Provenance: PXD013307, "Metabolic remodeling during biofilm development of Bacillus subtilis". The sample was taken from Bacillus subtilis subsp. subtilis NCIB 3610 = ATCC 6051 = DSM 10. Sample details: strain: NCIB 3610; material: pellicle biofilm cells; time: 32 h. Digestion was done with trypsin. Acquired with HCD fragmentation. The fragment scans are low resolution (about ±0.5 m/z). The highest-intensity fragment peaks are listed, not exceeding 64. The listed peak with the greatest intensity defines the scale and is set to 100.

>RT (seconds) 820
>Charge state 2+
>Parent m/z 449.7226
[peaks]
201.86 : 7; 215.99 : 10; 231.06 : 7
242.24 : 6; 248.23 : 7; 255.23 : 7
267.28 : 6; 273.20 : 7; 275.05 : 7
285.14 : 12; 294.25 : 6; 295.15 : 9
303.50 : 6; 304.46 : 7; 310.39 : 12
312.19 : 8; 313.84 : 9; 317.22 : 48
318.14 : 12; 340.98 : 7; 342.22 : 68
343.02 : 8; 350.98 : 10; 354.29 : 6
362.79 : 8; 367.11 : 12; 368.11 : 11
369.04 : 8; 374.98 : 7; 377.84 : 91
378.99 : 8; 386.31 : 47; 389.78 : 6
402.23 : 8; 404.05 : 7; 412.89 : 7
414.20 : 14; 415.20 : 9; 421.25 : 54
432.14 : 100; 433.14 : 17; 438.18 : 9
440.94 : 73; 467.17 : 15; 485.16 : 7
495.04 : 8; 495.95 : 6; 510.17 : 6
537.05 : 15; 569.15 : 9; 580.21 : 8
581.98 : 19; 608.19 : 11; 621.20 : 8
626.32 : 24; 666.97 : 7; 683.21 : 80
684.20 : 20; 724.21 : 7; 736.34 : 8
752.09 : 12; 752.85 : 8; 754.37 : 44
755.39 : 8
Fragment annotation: y3 (317.22); y4 (432.14); y5 (569.15); y5(2+) (285.14); y6 (626.32); y6(2+) (313.84); y7 (683.21); y7(2+) (342.22); y8 (754.37); y8(2+) (377.84); y9(2+) (421.25); b3 (215.99); b4 (273.20); b6 (467.17); b7 (581.98); b9 (752.09); y4-H2O (414.20); b8-H2O (621.20); a9 (724.21); parent-H2O(2+) (440.94); y4 M+1 (433.14); y7 M+1 (684.20); y8 M+1 (755.39)
Putative peptide: GSAGGHN[Deamidated]GIK 98%
Chemical formula: C36H59N13O14; Error: +0.2 ppm; Matched intensity: 67%; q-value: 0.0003; From protein: Peptidyl-tRNA hydrolase (pth, P37470); Protein positions: 106-115; Taxon: Bacillus subtilis; Measured neutral mass: 897.431 Da; Residues whose order the peaks leave open: G8-I9